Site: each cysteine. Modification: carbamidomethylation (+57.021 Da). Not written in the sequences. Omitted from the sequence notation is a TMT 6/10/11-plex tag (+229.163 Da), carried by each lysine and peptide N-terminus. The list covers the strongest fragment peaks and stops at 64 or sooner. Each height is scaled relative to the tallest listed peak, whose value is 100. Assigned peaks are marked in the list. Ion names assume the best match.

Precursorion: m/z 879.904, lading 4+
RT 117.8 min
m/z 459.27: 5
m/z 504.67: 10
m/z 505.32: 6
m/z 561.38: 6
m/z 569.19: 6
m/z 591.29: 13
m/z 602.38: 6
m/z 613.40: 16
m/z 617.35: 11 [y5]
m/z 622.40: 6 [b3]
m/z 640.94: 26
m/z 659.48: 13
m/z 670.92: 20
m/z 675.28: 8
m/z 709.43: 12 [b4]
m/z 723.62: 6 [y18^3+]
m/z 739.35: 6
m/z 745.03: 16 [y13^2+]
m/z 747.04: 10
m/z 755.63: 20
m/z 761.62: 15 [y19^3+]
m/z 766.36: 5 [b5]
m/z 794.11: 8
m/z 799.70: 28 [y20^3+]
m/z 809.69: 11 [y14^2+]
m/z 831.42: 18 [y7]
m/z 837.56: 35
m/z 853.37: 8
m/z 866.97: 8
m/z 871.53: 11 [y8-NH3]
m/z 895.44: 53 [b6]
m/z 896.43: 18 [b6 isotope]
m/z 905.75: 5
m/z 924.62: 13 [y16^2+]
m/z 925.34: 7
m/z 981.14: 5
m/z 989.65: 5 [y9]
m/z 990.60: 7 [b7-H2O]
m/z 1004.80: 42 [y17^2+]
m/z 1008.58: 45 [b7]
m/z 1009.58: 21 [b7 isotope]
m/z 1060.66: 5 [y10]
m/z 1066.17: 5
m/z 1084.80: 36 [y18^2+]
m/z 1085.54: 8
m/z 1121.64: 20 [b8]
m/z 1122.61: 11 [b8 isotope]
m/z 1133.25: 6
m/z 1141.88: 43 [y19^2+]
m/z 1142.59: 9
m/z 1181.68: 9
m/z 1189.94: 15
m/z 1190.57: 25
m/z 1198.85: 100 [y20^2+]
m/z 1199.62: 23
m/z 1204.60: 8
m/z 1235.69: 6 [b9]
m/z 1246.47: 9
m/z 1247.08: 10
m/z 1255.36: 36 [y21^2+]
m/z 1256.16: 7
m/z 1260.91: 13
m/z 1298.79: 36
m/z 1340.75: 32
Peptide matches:
- NDYSGEILNNCCVMEYHQATGTLSAHFR (confidence 0.99)
Mods: only the fixed ones; Monoisotopic mass: 3515.5859 Da; Intensity explained: 57%; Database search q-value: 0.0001; Protein: Signal transducer and activator of transcription 5B (STAT5B, P51692); Species: Homo sapiens; Precursor neutral mass: 3515.587 Da

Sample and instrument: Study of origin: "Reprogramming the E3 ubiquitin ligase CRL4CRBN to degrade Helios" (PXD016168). This one is from Homo sapiens. Proteins were subjected to digestion with trypsin. Spectra were recorded on Orbitrap Fusion Lumos using CID fragmentation. Low-resolution MS/MS; allow 0.5 m/z on fragment masses.